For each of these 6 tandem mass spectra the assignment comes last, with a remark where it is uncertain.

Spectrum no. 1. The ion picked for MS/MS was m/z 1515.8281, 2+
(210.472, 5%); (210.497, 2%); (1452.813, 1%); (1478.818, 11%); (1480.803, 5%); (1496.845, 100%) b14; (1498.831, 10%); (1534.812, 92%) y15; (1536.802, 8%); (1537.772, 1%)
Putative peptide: HNSGLLIFAIIVAFVIPEVFSVGMGNASK, 60%

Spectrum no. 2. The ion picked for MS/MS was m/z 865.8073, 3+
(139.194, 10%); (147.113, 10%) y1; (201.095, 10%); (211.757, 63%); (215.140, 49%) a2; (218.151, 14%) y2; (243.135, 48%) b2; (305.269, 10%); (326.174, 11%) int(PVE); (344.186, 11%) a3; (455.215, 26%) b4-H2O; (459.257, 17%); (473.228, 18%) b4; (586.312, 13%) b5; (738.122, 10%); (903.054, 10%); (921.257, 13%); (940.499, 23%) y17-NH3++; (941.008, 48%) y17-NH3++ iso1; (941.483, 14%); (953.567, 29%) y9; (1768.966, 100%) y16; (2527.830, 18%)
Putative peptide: IEETLIQPTFIYGHPVEISPLAK, 90%

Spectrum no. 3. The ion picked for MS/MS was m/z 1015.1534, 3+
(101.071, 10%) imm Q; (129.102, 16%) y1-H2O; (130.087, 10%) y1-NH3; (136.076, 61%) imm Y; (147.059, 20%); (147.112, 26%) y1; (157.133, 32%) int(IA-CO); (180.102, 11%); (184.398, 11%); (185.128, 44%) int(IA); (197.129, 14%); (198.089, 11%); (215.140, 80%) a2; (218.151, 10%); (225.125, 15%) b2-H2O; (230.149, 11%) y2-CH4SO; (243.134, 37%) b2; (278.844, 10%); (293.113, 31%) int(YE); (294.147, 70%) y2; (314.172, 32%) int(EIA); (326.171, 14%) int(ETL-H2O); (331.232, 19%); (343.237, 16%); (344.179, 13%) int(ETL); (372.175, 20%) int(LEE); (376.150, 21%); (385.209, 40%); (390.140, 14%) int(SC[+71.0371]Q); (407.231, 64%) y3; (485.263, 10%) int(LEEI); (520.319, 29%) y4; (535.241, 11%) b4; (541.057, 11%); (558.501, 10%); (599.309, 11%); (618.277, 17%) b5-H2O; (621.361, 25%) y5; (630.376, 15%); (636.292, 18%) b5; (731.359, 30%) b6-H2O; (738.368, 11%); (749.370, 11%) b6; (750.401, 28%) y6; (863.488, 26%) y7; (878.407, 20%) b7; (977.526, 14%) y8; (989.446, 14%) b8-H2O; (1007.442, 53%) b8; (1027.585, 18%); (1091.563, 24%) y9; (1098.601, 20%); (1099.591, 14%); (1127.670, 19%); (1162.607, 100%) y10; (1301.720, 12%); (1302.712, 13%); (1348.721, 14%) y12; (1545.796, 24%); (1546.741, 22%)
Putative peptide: EIYETLEEIADSC[+71.0371]QSVANNLETIIM[+15.9949]K, 90%

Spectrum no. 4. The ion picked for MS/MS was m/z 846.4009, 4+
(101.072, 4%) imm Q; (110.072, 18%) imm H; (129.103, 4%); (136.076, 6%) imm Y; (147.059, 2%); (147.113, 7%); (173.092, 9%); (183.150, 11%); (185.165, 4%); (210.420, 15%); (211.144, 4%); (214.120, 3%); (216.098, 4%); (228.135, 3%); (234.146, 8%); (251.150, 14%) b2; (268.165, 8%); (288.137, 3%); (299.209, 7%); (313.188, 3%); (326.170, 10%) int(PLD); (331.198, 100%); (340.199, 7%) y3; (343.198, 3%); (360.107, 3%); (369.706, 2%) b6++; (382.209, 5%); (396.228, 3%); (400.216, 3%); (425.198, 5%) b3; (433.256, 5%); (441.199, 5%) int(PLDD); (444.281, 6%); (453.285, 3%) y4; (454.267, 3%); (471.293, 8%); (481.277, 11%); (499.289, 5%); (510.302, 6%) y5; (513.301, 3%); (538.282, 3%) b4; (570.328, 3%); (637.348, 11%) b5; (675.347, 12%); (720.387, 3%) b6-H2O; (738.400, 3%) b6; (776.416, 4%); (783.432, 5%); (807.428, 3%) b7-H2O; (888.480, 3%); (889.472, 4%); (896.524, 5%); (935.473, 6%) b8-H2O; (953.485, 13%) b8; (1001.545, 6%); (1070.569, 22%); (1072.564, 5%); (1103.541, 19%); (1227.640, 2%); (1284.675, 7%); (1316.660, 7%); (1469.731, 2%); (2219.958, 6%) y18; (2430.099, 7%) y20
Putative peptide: LHC[+71.0371]IVTSQPLDDEYTQYC[+71.0371]NEHQIGIHLA, 90%

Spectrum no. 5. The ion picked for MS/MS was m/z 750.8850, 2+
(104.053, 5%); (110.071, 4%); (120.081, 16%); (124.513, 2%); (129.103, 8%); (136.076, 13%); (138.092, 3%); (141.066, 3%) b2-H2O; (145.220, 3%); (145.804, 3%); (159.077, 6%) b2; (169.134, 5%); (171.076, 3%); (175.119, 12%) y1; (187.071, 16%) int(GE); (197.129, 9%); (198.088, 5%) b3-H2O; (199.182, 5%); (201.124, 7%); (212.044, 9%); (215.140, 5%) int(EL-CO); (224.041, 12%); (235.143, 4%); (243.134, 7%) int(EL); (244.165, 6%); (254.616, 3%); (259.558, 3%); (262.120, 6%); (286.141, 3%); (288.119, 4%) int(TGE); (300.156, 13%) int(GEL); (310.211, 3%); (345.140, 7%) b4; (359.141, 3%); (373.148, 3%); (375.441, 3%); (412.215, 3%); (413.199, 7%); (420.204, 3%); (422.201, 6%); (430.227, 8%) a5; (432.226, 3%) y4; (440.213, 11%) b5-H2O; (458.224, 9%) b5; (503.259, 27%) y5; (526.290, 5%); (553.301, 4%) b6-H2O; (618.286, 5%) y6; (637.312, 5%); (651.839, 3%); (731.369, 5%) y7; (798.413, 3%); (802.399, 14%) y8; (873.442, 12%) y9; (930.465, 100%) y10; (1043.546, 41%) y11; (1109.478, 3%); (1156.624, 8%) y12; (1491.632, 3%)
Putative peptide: GTGELIGAALDAGAER, 99%

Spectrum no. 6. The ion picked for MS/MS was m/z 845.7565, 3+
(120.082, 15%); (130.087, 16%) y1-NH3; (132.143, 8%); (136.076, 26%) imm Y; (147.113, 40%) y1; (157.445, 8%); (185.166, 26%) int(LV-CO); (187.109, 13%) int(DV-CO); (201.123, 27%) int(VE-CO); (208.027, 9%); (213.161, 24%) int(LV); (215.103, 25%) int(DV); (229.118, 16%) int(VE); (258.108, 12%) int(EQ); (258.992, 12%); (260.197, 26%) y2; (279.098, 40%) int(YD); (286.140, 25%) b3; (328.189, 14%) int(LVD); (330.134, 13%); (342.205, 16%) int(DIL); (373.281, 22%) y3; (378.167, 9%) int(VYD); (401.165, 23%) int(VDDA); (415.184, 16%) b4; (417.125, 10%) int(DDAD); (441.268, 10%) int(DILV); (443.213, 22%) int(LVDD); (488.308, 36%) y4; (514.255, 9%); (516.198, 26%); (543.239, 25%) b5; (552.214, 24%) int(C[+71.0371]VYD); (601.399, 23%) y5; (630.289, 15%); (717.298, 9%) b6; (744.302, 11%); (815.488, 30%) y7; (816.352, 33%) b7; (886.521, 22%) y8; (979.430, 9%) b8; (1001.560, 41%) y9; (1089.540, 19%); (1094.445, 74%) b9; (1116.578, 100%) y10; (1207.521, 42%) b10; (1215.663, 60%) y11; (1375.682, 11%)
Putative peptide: ADVEQC[+71.0371]VYDILVDDADVIDIIK, 90%

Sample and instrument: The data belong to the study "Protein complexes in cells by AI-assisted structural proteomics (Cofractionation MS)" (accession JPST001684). Origin (species): Bacillus subtilis subsp. subtilis str. 168. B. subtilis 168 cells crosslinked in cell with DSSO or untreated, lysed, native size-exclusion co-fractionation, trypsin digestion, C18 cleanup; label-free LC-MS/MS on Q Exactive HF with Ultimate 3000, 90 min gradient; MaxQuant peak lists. Cleaved with trypsin.